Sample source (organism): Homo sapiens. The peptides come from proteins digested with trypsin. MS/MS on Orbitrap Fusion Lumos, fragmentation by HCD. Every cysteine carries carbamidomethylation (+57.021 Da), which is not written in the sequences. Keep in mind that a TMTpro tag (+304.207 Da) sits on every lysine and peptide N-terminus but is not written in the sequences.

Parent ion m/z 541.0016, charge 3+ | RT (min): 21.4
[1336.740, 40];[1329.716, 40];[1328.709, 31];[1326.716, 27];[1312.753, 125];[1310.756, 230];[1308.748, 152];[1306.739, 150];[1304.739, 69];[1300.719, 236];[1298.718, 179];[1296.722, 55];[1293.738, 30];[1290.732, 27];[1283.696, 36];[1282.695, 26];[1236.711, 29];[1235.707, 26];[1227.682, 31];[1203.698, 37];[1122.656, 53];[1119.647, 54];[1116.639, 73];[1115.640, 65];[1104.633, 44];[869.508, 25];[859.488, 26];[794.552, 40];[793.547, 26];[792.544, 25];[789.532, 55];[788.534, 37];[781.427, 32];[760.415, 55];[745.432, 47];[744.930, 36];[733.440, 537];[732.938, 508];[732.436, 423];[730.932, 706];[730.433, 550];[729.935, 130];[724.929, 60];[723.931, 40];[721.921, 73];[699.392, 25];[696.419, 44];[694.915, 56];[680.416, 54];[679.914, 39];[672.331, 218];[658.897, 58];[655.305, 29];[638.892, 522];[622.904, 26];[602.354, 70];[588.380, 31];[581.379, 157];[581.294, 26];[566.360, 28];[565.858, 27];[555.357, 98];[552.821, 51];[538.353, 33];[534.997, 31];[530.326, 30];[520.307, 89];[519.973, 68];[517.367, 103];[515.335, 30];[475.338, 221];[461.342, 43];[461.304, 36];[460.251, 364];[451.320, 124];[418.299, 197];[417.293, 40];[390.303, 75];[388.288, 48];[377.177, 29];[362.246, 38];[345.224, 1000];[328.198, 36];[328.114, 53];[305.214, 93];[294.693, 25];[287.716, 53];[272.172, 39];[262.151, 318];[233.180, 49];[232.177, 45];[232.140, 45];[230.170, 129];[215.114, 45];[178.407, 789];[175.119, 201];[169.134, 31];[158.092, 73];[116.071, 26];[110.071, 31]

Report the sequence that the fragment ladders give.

The precursor ion at m/z 541.0016 carries charge 3+, so its neutral mass is 1619.983 Da.

y series, C-terminal end first, starting from the mass of water plus a proton (19.018):
y1 175.119: +156.101 = R
y2 232.140: +57.021 = G
y3 345.224: +113.084 = L/I
y4 460.251: +115.027 = D
y6 672.331: +212.080 = a gap, perhaps D + P
y7 1104.633: +432.302 = K(+304.21)
y8 1203.698: +99.065 = V
Taking the last y ion from MH+ leaves 417.29 = L/I with the terminal +304.21

b ladder, starting at 1.007 for a proton, read from the N-terminus:
b1 418.299: +417.292 = L/I with the terminal +304.21
b2 517.367: +99.068 = V

Partial sequence: LVK(212.080 Da)DLGR. Read L as L or I.

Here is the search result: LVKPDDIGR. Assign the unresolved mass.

212.080 = PD (calculated 212.080)
Total: 1619.986 Da calculated, 1619.983 Da from the precursor.

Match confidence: very strong
Assigned peaks:
175.119	y1
232.140	y2
345.224	y3
460.251	y4
672.331	y6
1104.633	y7
552.821	y7^2
1203.698	y8
602.354	y8^2
418.299	b1
517.367	b2
475.338	b3^2
581.379	b5^2
638.892	b6^2
158.092	y1-NH3
215.114	y2-NH3
328.198	y3-NH3
655.305	y6-NH3
390.303	a1
534.997	p-H2O^3
328.114	int. PDD
760.415	int. KPDD
305.214	whole tag